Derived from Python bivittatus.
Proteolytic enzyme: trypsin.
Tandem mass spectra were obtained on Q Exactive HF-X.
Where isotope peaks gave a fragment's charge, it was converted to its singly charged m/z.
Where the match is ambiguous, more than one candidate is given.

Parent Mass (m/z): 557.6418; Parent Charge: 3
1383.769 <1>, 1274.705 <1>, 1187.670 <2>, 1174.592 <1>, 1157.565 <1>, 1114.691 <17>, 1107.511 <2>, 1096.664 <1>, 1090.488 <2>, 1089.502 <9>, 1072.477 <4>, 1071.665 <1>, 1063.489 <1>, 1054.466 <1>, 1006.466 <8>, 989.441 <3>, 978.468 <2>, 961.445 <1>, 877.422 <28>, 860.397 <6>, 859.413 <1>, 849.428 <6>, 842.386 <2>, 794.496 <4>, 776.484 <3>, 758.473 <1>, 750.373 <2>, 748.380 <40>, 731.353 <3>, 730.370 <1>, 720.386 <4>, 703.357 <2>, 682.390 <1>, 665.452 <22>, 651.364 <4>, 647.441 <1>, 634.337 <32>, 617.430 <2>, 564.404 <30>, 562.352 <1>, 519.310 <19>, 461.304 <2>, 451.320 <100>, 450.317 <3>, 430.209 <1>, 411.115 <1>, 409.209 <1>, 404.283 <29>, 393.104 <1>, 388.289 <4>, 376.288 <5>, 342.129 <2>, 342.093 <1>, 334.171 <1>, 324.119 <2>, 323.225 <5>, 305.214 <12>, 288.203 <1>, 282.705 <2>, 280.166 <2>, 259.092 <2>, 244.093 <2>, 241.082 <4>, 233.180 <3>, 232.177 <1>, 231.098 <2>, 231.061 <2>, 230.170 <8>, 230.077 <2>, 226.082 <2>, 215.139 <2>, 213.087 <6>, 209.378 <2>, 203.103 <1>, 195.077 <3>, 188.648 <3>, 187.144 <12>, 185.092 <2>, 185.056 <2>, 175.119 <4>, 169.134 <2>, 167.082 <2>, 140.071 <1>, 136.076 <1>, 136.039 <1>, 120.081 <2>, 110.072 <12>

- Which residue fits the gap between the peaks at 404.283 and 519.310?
  The two peaks differ by 115.027; this matches aspartate (D), residue mass 115.027.

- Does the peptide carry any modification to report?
  Yes. What should be reported: a TMTpro tag on the N-terminus and a TMTpro tag on K9.

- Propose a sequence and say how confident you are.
  (tmtpro)-VDDNEETIK(tmtpro)
Estimated confidence: confident, 99%
Alternatives: none found

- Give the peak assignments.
  187.144: int. TI-CO; 203.103: int. ET-CO; 213.087: int. ET-H2O; 215.139: int. TI; 226.082: int. NE-H2O; 230.077: int. DN; 231.061: int. DD; 231.098: int. ET; 241.082: int. EE-H2O; 244.093: int. NE; 259.092: int. EE; 282.705: y2++; 305.214: tag ion; 376.288: a1; 404.283: b1; 451.320: y1; 519.310: b2; 564.404: y2; 634.337: b3; 647.441: y3-H2O; 665.452: y3; 720.386: a4; 730.370: b4-H2O; 731.353: b4-NH3; 748.380: b4; 776.484: y4-H2O; 794.496: y4; 849.428: a5; 859.413: b5-H2O; 860.397: b5-NH3; 877.422: b5; 978.468: a6; 989.441: b6-NH3; 1006.466: b6; 1089.502: b7-H2O; 1090.488: b7-NH3; 1107.511: b7

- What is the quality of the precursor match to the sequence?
  m/z (calc) = 557.6413; error = +1.0 ppm.

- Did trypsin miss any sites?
  Count: 0.

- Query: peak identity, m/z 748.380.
  mz=748.380; ion=b4; description=the first 4 residues (VDDN), charge 1+

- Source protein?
  Adenylate kinase isoenzyme 1 (AK1, A0A9F2R323), residues 501 to 509.